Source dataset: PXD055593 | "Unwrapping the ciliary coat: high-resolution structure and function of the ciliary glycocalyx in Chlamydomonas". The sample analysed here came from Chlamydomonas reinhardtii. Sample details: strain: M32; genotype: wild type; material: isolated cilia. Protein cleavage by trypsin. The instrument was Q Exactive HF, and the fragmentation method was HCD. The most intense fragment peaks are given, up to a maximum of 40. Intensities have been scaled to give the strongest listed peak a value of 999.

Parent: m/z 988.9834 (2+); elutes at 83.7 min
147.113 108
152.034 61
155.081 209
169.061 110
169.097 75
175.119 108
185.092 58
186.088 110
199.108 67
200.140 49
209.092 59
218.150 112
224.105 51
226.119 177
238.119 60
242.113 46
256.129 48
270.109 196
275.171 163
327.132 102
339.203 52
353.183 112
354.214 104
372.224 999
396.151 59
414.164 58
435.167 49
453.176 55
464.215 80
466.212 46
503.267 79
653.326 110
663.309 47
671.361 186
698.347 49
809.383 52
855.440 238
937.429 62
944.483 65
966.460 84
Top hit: GQPGDGSGPLQQPSPAMPGAK - fairly high
Mods: none
Chemical formula: C83H133N25O29S
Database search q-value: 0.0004
Protein: cGMP-dependent protein kinase (CPKG1, Q695H0)
Position in protein: 65-85
Species: Chlamydomonas reinhardtii
Precursor neutral mass: 1975.952 Da
Fragment matches:
147.113 108 y1
152.034 61 ?
155.081 209 PG internal
169.061 110 b2-NH3
169.097 75 PA internal
175.119 108 ?
185.092 58 PS internal
186.088 110 b2
199.108 67 ?
200.140 49 y2-H2O
209.092 59 ?
218.150 112 y2
224.105 51 SGP-H2O internal
226.119 177 QP internal
238.119 60 SPA-H2O internal
242.113 46 SGP internal
256.129 48 SPA internal
270.109 196 PGD internal
275.171 163 y3
327.132 102 PGDG internal
339.203 52 PLQ internal
353.183 112 PSPA internal
354.214 104 y4-H2O
372.224 999 y4
396.151 59 ?
414.164 58 PGDGS internal
435.167 49 ?
453.176 55 ?
464.215 80 ?
466.212 46 ?
503.267 79 y5
653.326 110 ?
663.309 47 ?
671.361 186 y7
698.347 49 ?
809.383 52 ?
855.440 238 y9
937.429 62 ?
944.483 65 ?
966.460 84 ?